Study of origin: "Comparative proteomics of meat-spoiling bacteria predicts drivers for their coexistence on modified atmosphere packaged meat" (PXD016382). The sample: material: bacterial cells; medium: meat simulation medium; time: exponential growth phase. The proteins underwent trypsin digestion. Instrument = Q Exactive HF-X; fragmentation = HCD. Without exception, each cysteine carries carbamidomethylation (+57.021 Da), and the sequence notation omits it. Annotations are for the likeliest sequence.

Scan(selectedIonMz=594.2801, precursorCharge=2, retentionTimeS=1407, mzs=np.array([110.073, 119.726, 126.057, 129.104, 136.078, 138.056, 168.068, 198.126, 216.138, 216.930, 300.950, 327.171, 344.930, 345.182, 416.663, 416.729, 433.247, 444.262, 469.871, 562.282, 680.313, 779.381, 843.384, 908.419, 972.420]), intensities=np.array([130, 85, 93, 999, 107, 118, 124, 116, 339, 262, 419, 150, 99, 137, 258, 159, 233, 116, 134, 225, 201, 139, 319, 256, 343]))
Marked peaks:
972.420	y8
216.138	b2
680.313	y6
327.171	b3-H2O
345.182	b3
198.126	b2-H2O
136.078	imm Y
Hits:
1. SKEYGDM(ox)SVR (0.90)
Modifications: oxidation on M7 | Molecular formula: C48H78N14O19S | Precursor error: +14.1 ppm | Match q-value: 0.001 | Precursor neutral mass: 1186.546 Da | Order taken from the database: S1-K2, G5-R10